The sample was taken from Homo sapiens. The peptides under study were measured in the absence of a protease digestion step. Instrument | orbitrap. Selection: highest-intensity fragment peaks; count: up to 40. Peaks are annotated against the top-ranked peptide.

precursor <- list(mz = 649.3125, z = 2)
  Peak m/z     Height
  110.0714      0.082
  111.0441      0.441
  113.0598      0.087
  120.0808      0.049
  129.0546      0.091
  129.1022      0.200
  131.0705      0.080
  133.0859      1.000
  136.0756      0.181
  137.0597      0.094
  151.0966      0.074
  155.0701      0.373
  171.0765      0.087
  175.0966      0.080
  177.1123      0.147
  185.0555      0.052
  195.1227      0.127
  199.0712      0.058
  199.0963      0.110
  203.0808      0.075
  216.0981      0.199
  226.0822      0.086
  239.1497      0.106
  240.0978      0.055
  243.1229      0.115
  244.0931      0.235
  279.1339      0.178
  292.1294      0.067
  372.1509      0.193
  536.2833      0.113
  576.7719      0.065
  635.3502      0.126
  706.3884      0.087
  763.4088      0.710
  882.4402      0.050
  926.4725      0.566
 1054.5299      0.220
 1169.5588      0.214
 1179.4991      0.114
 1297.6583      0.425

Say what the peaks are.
{"y2 +PY": 279.1339, "y4 +RT": 536.2833, "y5 +V": 635.3502, "y6 +A": 706.3884, "y7 +G": 763.4088, "y8 +Y": 926.4725, "y9 +Q": 1054.5299, "b2 +NE": 244.0931, "b3 +Q": 372.1509, "b2-H2O": 226.0822, "a2": 216.0981, "internal-YGA": 292.1294, "Imm-Y": 136.0756}

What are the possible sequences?
NEQYGAVRTPY, 99%

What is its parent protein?
RNA-binding protein 4B (RBM4B, Q9BQ04), residues 191 to 201; it is shared, with other genes numbering 1.

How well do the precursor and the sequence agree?
Error +0.4 ppm vs. calculated m/z 649.3122.